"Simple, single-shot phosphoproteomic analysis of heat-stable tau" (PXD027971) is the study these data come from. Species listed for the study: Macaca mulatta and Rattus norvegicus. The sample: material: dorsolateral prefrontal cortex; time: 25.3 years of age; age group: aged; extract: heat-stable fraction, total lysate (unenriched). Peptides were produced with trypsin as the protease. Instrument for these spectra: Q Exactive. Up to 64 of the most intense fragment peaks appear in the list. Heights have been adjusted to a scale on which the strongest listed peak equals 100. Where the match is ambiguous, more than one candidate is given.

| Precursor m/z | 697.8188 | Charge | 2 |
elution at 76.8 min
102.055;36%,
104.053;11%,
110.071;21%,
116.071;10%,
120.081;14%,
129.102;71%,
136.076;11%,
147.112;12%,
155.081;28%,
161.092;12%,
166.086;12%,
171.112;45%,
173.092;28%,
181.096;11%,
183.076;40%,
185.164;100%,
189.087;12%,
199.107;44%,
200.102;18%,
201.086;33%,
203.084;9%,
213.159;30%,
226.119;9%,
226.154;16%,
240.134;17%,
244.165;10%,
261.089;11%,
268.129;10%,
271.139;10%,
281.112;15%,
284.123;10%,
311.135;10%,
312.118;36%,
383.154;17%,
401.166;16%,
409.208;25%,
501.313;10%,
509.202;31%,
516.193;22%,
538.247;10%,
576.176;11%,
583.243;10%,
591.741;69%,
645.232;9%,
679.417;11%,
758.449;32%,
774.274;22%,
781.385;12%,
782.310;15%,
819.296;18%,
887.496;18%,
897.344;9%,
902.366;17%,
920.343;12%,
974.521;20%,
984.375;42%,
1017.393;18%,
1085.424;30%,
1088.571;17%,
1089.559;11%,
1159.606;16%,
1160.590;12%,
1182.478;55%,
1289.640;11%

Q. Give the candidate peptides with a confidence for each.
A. VLPTSDDEEKDF - 99%

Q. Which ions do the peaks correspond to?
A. 166.086 [y1+], 281.112 [y2+], 409.208 [y3+], 538.247 [y4+], 897.344 [y7+], 984.375 [y8+], 1085.424 [y9+], 1182.478 [y10+], 591.741 [y10++], 213.159 [b2+], 185.164 [a2+], 516.193 [int. PTSDD], 645.232 [int. PTSDDE], 102.055 [imm. E], 120.081 [imm. F]
Probable co-eluting peptide: EAEAQAAMEANSEGSLTRPK [z=3] - 147.112 [y1+], 201.086 [b2+], 244.165 [y2+], 401.166 [b4+], 501.313 [y4+], 758.449 [y7+], 887.496 [y8+], 974.521 [y9+], 1088.571 [y10+], 1159.606 [y11+]